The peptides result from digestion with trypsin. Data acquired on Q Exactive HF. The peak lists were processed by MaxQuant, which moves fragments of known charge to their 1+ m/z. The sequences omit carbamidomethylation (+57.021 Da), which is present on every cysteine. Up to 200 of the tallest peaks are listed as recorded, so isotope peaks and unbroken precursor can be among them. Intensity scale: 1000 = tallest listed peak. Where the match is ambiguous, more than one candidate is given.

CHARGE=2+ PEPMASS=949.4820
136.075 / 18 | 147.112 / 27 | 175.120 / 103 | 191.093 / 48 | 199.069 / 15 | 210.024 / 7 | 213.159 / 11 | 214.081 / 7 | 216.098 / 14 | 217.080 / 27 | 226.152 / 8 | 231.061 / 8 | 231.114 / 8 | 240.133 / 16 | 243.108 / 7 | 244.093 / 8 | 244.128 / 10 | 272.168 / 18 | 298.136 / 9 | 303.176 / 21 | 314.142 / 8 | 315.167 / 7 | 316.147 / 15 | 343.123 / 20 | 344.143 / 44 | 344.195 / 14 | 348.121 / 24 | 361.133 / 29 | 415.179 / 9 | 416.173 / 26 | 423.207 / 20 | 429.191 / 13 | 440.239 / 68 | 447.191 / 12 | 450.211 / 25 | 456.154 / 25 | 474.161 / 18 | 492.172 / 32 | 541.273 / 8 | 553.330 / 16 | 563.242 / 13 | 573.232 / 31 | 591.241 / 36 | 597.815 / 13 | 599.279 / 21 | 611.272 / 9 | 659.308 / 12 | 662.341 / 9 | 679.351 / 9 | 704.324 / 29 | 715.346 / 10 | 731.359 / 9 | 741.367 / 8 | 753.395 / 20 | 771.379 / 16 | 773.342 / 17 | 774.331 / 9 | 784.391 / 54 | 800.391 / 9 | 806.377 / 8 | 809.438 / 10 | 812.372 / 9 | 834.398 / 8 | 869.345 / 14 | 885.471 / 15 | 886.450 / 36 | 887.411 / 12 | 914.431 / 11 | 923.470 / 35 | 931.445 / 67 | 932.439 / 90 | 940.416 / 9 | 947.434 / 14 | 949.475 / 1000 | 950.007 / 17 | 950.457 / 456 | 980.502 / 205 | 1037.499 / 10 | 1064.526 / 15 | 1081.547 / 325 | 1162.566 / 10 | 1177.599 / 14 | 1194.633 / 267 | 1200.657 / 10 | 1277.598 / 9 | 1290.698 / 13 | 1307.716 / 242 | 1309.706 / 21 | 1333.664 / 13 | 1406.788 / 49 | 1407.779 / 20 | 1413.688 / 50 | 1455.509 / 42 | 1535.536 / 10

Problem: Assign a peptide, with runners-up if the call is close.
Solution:
1. GSSEMVLLTGNQQIHQR, 99%

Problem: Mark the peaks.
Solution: y1 at 175.120; internal SE-H2O at 199.069; internal VL at 213.159; b3-H2O at 214.081; internal SE at 217.080; internal MV at 231.114; internal NQ at 243.108; y2 at 303.176; b4-H2O at 343.123; internal SEM at 348.121; b4 at 361.133; y3-NH3 at 423.207; y3 at 440.239; internal SEMV at 447.191; b5-H2O at 474.161; b5 at 492.172; y9²⁺ at 541.273; y4 at 553.330; b6-H2O at 573.232; b6 at 591.241; y10²⁺ at 597.815; b7 at 704.324; y6 at 809.438; y7 at 923.470; parent²⁺ at 949.475; y8 at 980.502; y9-NH3 at 1064.526; y9 at 1081.547; y10-NH3 at 1177.599; y10 at 1194.633; y11-NH3 at 1290.698; y11 at 1307.716; y12 at 1406.788

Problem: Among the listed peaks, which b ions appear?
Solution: b4, b5, b6 and b7.

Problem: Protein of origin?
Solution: LppX_LprAFG lipoprotein (SRIMR7_37200, A0ABY3ZDB8), residues 100 to 116.

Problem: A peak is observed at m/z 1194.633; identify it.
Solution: For m/z 1194.633, the assignment is y10: the last 10 residues (LTGNQQIHQR), charge 1+.